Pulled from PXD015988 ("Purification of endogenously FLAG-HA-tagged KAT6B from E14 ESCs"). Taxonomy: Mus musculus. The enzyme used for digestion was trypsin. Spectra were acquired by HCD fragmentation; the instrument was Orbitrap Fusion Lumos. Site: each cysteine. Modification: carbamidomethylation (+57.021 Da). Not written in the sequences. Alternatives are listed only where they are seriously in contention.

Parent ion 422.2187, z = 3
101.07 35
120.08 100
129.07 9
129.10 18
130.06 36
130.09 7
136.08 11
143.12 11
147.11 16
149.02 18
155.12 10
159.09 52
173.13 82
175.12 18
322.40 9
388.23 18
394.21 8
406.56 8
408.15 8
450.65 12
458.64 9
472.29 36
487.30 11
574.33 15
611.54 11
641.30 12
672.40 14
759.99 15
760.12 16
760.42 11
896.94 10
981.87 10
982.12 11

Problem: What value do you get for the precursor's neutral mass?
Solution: 1263.634 Da, from (m/z − 1.00728) × 3.

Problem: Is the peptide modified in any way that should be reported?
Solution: No, nothing to report.

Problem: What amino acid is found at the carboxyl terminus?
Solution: Arginine, symbol R.

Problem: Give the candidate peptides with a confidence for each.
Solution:
- GAQTFWSVVNR (very strong, 99%)

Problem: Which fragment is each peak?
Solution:
| m/z | ion |
|---|---|
| 120.08 | F immonium |
| 159.09 | W immonium |
| 101.07 | a2 |
| 388.23 | y3 |
| 175.12 | y1 |
| 574.33 | y5 |
| 760.42 | y6 |
| 487.30 | y4 |
| 129.07 | b2 |

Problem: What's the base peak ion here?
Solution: The signal at m/z 120.08 is annotated F immonium: the immonium ion of phenylalanine.

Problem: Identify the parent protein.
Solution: Huntingtin-interacting protein 1 (Hip1, Q8VD75), residues 72 to 82.

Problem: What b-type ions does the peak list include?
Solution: b2.